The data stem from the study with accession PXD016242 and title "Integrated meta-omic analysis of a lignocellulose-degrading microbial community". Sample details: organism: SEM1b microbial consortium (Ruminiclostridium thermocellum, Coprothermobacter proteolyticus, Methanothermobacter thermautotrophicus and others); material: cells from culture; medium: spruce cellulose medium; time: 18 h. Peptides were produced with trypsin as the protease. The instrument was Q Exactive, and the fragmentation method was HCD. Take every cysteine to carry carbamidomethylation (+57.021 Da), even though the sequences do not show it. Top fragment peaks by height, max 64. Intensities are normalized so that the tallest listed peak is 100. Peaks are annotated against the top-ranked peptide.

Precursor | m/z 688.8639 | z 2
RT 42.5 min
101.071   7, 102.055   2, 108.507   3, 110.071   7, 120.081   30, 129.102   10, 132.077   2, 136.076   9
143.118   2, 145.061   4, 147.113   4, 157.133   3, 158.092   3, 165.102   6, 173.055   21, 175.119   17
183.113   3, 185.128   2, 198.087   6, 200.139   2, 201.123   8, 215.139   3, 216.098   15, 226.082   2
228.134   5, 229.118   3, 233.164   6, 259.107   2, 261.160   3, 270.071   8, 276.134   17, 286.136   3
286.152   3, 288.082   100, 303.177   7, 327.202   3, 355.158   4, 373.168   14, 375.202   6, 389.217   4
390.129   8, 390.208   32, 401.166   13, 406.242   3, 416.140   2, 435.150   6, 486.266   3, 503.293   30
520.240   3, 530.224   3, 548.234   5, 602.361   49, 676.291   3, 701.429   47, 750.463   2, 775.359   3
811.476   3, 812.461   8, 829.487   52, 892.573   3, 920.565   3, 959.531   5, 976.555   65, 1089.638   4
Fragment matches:
| m/z | ion |
|---|---|
| 101.071 | Q immonium |
| 120.081 | F immonium |
| 145.061 | a2 |
| 158.092 | y1-NH3 |
| 173.055 | b2 |
| 175.119 | y1 |
| 183.113 | int(LS-H2O) |
| 198.087 | int(SQ-H2O) |
| 200.139 | int(QV-CO) |
| 201.123 | int(LS) |
| 216.098 | int(SQ) |
| 228.134 | int(QV) |
| 229.118 | int(DI) |
| 233.164 | int(IF-CO) |
| 261.160 | int(IF) |
| 270.071 | b3-H2O |
| 276.134 | int(FQ) |
| 286.152 | y2-NH3 |
| 288.082 | b3 |
| 303.177 | y2 |
| 327.202 | int(QVV) |
| 373.168 | a4 |
| 375.202 | int(FQV) |
| 389.217 | int(IFQ) |
| 390.208 | y3 |
| 401.166 | b4 |
| 406.242 | y7-H2O++ |
| 486.266 | y4-NH3 |
| 503.293 | y4 |
| 520.240 | a5 |
| 530.224 | b5-H2O |
| 548.234 | b5 |
| 602.361 | y5 |
| 676.291 | b6 |
| 701.429 | y6 |
| 775.359 | b7 |
| 811.476 | y7-H2O |
| 812.461 | y7-NH3 |
| 829.487 | y7 |
| 959.531 | y8-NH3 |
| 976.555 | y8 |
| 1089.638 | y9 |
Ranked matches:
- DGDIFQVVLSQR (near certain, 99%)
Chemical formula: C60H97N17O20 | Calculated mass: 1375.7096 Da | Error: +2.7 ppm | Intensity explained: 88% | Cleavages seen: 10 of 11 | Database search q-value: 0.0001 | Residues whose order the peaks leave open: D1-G2